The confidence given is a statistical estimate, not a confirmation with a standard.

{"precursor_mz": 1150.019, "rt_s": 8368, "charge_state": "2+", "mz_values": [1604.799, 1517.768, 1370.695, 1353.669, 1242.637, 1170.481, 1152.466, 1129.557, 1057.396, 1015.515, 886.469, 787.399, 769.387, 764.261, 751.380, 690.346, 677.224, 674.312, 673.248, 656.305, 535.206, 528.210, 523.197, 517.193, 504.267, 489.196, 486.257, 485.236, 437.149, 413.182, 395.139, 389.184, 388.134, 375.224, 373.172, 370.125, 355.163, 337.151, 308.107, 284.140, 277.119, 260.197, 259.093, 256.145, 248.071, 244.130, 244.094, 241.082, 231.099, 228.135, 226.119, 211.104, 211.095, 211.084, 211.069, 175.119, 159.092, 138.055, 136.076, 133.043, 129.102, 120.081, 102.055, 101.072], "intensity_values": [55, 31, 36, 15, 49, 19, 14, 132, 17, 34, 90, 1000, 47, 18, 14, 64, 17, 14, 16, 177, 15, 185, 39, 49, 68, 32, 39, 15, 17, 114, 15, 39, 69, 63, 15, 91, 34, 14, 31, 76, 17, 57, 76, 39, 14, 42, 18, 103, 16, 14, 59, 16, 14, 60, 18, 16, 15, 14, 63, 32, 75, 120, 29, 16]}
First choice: EEEFC(+57.02)SFQINEVPWEDKI
Match probability: 0.99
PTMs: carbamidomethylation on C5
Elemental formula: C103H147N23O35S
Calculated monoisotopic mass: 2298.0151 Da
Share of listed intensity explained: 88%
Cleavages seen: 15 of 17
Source protein: Cystatin-D (CST5, P28325)
Location: 115-132
Precursor neutral mass: 2298.023 Da
Residues whose order the peaks leave open: K17-I18
Ions assigned: 787.399: y6, 528.210: int(PWED), 656.305: int(PWEDK), 1129.557: y9, 120.081: F immonium, 413.182: int(PWE), 241.082: b2-H2O, 370.125: b3-H2O, 886.469: y7, 284.140: int(PW), 259.093: b2, 388.134: b3, 504.267: y4, 690.346: y5, 375.224: y3, 260.197: y2, 1604.799: y13, 517.193: b4-H2O, 1242.637: y10, 769.387: y6-H2O, 244.130: int(DK), 256.145: int(PW-CO), 486.257: y4-H2O, 523.197: int(C(+57.02)SFQ), 1370.695: y11, 1015.515: y8, 355.163: int(EDK-H2O), 133.043: C(cam) immonium, 308.107: int(FC(+57.02)), 1517.768: y12, 102.055: a1, 1170.481: b9, 764.261: b6-H2O, 244.094: int(NE), 1057.396: b8, 437.149: int(EFC(+57.02)), 277.119: int(EF), 677.224: b5-H2O, 101.072: Q immonium, 231.099: a2, 159.092: W immonium, 485.236: int(QINE), 535.206: b4, 1353.669: y11-NH3, 395.139: int(FC(+57.02)S), 373.172: int(EDK), 248.071: int(C(+57.02)S), 228.135: int(IN), 1152.466: b9-H2O

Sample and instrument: Sample from Homo sapiens. Sample details: material: stimulated saliva; extract: LysC and trypsin digest; method: nano-LC C18 reversed phase, Q Exactive HF, top12 DDA HCD. Spectra were acquired by HCD fragmentation.